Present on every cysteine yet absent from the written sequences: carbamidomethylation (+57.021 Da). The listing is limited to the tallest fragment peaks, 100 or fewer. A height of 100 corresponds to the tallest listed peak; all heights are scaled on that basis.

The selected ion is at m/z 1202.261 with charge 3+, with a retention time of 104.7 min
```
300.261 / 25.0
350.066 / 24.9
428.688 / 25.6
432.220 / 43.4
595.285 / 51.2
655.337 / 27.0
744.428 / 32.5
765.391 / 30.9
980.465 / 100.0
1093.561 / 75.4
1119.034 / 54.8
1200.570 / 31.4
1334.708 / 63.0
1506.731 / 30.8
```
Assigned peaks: 432.220 -> y4, 595.285 -> y5 +Y, 765.391 -> y7 +AV, 1093.561 -> y10 +LSQ, 1334.708 -> y12 +QL, 1506.731 -> b15-NH3
Candidates, best first:
- TPEKKPDAVAANM[Oxidation]PGGFSNNDIQLLSQAVYGEAR [0.60]

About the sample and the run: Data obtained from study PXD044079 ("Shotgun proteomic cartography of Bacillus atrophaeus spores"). This one is from Bacillus atrophaeus ATCC 9372. Conditions of this sample: strain: ATCC 9372; material: spores; extract: SDS-PAGE single band, trypsin digest. Proteolytic enzyme: trypsin. The instrument used was Q Exactive HF.